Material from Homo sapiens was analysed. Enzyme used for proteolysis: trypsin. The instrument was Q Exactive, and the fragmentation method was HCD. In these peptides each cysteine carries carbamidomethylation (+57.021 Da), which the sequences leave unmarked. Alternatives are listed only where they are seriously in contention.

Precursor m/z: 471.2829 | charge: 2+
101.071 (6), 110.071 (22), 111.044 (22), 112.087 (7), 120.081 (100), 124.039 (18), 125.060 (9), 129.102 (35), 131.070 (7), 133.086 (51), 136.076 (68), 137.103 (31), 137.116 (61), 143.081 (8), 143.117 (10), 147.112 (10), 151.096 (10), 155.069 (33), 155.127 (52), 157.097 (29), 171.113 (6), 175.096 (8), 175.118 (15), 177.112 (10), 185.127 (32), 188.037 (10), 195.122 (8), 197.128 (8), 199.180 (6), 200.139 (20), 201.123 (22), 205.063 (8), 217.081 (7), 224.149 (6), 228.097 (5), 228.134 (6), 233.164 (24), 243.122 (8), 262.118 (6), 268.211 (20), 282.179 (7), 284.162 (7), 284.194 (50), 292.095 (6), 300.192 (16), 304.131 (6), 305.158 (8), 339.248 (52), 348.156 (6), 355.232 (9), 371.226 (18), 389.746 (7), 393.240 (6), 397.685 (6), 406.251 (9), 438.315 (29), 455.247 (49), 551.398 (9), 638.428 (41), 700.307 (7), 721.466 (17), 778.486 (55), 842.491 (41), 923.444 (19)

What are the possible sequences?
VGM[Oxidation]SLVALK[Label:13C(6)15N(2)]
Assignment confidence: high

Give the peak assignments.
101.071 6 ?
110.071 22 ?
111.044 22 ?
112.087 7 ?
120.081 100 ?
124.039 18 ?
125.060 9 ?
129.102 35 a2
131.070 7 ?
133.086 51 ?
136.076 68 ?
137.103 31 ?
137.116 61 y1-18
143.081 8 ?
143.117 10 ?
147.112 10 ?
151.096 10 ?
155.069 33 ?
155.127 52 y1
157.097 29 b2
171.113 6 ?
175.096 8 ?
175.118 15 ?
177.112 10 ?
185.127 32 ?
188.037 10 ?
195.122 8 ?
197.128 8 ?
199.180 6 ?
200.139 20 ?
201.123 22 ?
205.063 8 ?
217.081 7 ?
224.149 6 ?
228.097 5 ?
228.134 6 ?
233.164 24 ?
243.122 8 ?
262.118 6 ?
268.211 20 y2
282.179 7 internal SLV-18
284.162 7 ?
284.194 50 internal LVA
292.095 6 internal GM[Oxidation]S
300.192 16 internal SLV
304.131 6 b3
305.158 8 ?
339.248 52 y3
348.156 6 internal M[Oxidation]SL
355.232 9 ?
371.226 18 internal SLVA
389.746 7 ?
393.240 6 y7(2+)
397.685 6 ?
406.251 9 ?
438.315 29 y4
455.247 49 ?
551.398 9 y5
638.428 41 y6
700.307 7 ?
721.466 17 y7-64
778.486 55 y8-64
842.491 41 y8
923.444 19 ?

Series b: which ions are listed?
b2 and b3.

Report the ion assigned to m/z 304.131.
The peak at m/z 304.131 is assigned to b3, which represents the first 3 residues (VGM), charge 1+.

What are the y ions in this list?
y1, y2, y3, y4, y5, y6, y7 and y8.

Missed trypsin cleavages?
Count: 0.